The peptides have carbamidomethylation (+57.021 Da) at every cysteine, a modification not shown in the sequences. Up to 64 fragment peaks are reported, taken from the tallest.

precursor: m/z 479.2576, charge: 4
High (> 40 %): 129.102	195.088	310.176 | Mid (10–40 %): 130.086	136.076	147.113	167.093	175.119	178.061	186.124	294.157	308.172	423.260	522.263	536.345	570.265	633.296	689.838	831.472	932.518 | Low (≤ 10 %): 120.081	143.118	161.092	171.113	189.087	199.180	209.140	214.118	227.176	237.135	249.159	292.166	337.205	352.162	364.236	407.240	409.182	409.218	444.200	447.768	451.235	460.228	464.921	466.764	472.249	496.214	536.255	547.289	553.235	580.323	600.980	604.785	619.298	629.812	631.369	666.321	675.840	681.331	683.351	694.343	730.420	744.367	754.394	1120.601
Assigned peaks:
* 129.102 = y1-H2O
* 130.086 = y1-NH3
* 136.076 = imm(Y)
* 143.118 = a2
* 147.113 = y1
* 161.092 = int. ST-CO
* 167.093 = int. GH-CO
* 171.113 = b2
* 186.124 = int. GK
* 189.087 = int. ST
* 195.088 = int. GH
* 199.180 = int. LI-CO
* 209.140 = int. HV-CO
* 227.176 = int. LI
* 237.135 = int. HV
* 292.166 = y2-H2O
* 294.157 = int. GHV
* 308.172 = b3
* 310.176 = y2
* 337.205 = y5^2
* 352.162 = int. HVD
* 364.236 = int. HLI
* 407.240 = b4
* 409.182 = int. GHVD
* 409.218 = int. TGHL
* 423.260 = y3
* 460.228 = b14^3
* 464.921 = y13^3
* 466.764 = y8^2
* 522.263 = b5
* 536.345 = y4
* 600.980 = y17^3
* 666.321 = b7
* 681.331 = b14-NH3^2
* 689.838 = b14^2
* 730.420 = y6
* 754.394 = y14^2
* 831.472 = y7
* 932.518 = y8
* 1120.601 = y10
Interpretation: IGHVDSGKSTTTGHLIYK (very high, 99%)
Calculated mass: 1913.0007 Da; Precursor error: +0.3 ppm; Intensity explained: 77%; Residues whose order the peaks leave open: S6-G7, S9-T10

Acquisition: Sample source (organism): Homo sapiens. The sample: clinical group: histologically normal; time: adult; material: natural killer cells; extract: basic reversed-phase peptide fractionation; method: basic reversed-phase fractionation, LTQ Orbitrap Elite; fraction: 13. Fragmented using HCD.